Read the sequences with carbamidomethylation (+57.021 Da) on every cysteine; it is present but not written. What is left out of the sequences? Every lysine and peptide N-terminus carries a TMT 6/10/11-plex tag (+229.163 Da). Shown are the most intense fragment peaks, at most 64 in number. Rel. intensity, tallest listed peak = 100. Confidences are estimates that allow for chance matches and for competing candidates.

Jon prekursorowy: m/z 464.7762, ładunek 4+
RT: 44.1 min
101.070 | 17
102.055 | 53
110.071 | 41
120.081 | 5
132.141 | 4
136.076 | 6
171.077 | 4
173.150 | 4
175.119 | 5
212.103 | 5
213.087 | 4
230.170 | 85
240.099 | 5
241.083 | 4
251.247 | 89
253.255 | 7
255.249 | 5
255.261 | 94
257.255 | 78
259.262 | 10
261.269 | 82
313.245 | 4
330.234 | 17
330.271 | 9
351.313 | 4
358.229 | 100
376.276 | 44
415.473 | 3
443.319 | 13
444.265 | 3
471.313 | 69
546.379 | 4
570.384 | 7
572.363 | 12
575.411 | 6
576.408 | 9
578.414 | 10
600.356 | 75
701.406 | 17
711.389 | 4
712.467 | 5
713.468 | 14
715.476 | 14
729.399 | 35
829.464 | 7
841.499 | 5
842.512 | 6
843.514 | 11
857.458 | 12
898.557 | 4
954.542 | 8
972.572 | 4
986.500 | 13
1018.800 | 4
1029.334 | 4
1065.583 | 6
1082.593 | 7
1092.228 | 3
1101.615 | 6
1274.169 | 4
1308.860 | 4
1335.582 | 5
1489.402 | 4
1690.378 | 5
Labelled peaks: 101.070 (immonium Q) | 102.055 (immonium E) | 110.071 (immonium H) | 230.170 (tag ion) | 330.234 (a1) | 358.229 (b1) | 376.276 (y1) | 443.319 (a2) | 471.313 (b2) | 572.363 (a3) | 600.356 (b3) | 701.406 (a4) | 711.389 (b4-H2O) | 729.399 (b4) | 829.464 (a5) | 857.458 (b5) | 986.500 (b6)
Putative peptide: QLEEQEHKK
Confidence: 99%
Monoisotopic mass: 1855.0772 Da
Precursor mass error: -0.8 ppm
Cleavages seen: 7 of 8
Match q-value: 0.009
Protein: Meiosis-specific nuclear structural protein 1 (MGAL_10B002829, A0A8B6FQY4)

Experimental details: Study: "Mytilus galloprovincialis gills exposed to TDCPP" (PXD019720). The sample derives from Mytilus galloprovincialis. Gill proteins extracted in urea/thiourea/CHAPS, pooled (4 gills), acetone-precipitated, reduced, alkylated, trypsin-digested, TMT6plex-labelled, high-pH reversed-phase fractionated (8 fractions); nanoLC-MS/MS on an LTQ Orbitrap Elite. enzyme=trypsin. MS/MS acquired on LTQ Orbitrap Elite.